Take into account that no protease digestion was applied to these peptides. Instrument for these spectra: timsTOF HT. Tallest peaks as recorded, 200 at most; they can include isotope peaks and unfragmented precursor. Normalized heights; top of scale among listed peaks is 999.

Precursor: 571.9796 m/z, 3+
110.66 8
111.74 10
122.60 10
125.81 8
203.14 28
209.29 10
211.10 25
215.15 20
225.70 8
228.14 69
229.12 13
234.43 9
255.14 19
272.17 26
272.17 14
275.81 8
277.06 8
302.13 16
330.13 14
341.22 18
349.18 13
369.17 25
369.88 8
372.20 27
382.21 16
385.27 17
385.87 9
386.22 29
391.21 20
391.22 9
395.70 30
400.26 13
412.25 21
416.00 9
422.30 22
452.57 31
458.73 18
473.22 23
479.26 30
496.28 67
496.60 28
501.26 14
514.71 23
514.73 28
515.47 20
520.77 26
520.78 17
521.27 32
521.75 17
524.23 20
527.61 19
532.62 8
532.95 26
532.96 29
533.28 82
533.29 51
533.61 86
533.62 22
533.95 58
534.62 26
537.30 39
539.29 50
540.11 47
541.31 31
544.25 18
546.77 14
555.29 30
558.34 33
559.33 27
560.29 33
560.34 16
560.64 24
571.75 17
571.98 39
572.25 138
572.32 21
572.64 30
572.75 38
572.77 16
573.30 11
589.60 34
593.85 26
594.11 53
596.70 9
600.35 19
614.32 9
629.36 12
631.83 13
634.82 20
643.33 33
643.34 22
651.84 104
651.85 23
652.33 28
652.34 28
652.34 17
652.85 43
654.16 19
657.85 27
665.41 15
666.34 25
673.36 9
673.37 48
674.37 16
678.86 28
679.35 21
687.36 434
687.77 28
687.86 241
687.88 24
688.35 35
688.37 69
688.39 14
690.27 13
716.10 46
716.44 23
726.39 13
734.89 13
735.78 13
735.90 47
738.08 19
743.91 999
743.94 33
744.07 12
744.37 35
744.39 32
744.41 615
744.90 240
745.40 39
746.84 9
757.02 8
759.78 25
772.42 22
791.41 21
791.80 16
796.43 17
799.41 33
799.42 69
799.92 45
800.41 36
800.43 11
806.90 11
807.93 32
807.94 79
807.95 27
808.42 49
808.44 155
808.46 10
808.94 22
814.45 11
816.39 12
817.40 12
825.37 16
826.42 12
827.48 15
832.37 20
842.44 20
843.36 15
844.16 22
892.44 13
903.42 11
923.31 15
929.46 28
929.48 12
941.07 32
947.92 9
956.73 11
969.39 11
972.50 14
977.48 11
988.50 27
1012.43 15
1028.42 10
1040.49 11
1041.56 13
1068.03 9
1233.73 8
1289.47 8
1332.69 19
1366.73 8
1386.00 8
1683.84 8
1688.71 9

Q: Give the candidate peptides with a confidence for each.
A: VQLAGTRESVDSAKPR
Reliability: 99%

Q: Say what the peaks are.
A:
- 211.10: b2-NH3
- 228.14: b2
- 255.14: y2-NH3
- 272.17: y2
- 302.13: SVD internal
- 341.22: b3
- 400.26: y3
- 412.25: b4
- 541.31: y5-NH3
- 558.34: y5
- 571.98: prec^3+
- 572.32: prec^3+ M+1
- 614.32: y11-H2O^2+
- 643.33: y12-NH3^2+
- 651.84: y12^2+
- 652.34: y12^2+ M+1
- 673.37: y6
- 678.86: y13-NH3^2+
- 679.35: y13-NH3^2+ M+1
- 687.36: y13^2+
- 687.86: y13^2+ M+1
- 688.37: y13^2+ M+2
- 734.89: y14-H2O^2+
- 743.91: y14^2+
- 772.42: y7
- 799.42: y15-NH3^2+
- 799.92: y15-NH3^2+ M+1
- 800.43: y15-NH3^2+ M+2
- 807.93: y15^2+
- 842.44: y8-NH3
- 988.50: y9
- 1041.56: b10

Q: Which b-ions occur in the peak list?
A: b2, b3, b4 and b10.

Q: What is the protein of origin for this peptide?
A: Vasopressin-neurophysin 2-copeptin (Avp, P35455), residues 151 to 166.

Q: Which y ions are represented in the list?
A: y2, y3, y5, y6, y7, y9, y12, y13, y14 and y15.

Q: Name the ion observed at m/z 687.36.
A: m/z 687.36 is labelled y13^2+, which refers to the last 13 residues (AGTRESVDSAKPR), charge 2+.